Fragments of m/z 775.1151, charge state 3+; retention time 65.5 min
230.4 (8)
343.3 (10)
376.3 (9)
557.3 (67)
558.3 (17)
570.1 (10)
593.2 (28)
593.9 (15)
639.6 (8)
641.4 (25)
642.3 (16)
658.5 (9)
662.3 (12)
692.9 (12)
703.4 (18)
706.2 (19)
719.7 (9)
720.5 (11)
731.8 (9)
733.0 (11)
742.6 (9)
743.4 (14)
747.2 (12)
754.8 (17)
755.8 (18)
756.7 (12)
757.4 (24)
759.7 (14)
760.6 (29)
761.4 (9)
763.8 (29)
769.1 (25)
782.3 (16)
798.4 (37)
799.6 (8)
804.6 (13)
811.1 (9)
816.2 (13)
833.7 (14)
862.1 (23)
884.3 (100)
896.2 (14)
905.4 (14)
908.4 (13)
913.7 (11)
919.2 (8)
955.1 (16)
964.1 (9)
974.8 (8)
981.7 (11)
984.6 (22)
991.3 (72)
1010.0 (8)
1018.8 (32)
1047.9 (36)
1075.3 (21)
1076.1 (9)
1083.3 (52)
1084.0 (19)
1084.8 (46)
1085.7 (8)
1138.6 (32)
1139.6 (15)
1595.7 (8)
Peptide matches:
* [TMT6plex]-IVDTLGNSRPGAPLTSVQIR [confident]
Monoisotopic mass: 2322.3222 Da; Precursor mass error: +0.5 ppm; Intensity explained: 47%; Cleavages seen: 11 of 19; Protein's organism: Mus musculus; Measured neutral mass: 2322.323 Da; Residues the ladder does not order: V2-D3, L5-R9, P10-G11, T15-S16, V17-Q18
Assigned peaks:
230.4 (8) = ?
343.3 (10) = b1
376.3 (9) = ?
557.3 (67) = b3
558.3 (17) = b3 13C
570.1 (10) = y11(2+)
593.2 (28) = ?
593.9 (15) = ?
639.6 (8) = ?
641.4 (25) = ?
642.3 (16) = ?
658.5 (9) = b4
662.3 (12) = ?
692.9 (12) = ?
703.4 (18) = y6
706.2 (19) = b12(2+)
719.7 (9) = ?
720.5 (11) = ?
731.8 (9) = ?
733.0 (11) = ?
742.6 (9) = ?
743.4 (14) = ?
747.2 (12) = ?
754.8 (17) = b13(2+)
755.8 (18) = ?
756.7 (12) = ?
757.4 (24) = ?
759.7 (14) = ?
760.6 (29) = ?
761.4 (9) = ?
763.8 (29) = ?
769.1 (25) = precursor-H2O(3+)
782.3 (16) = ?
798.4 (37) = y7-H2O
799.6 (8) = ?
804.6 (13) = ?
811.1 (9) = b14(2+)
816.2 (13) = ?
833.7 (14) = y16(2+)
862.1 (23) = ?
884.3 (100) = y17(2+)
896.2 (14) = b16-H2O(2+)
905.4 (14) = b16(2+)
908.4 (13) = ?
913.7 (11) = y8
919.2 (8) = ?
955.1 (16) = ?
964.1 (9) = ?
974.8 (8) = ?
981.7 (11) = ?
984.6 (22) = y9
991.3 (72) = y19(2+)
1010.0 (8) = ?
1018.8 (32) = b18(2+)
1047.9 (36) = ?
1075.3 (21) = b19(2+)
1076.1 (9) = ?
1083.3 (52) = ?
1084.0 (19) = ?
1084.8 (46) = ?
1085.7 (8) = ?
1138.6 (32) = y11
1139.6 (15) = y11 13C
1595.7 (8) = ?

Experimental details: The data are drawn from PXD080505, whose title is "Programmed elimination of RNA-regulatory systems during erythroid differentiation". The study's record names Homo sapiens and Mus musculus. Enzyme: trypsin. Fragmentation by CID. Fragment m/z values are accurate only to about 0.5.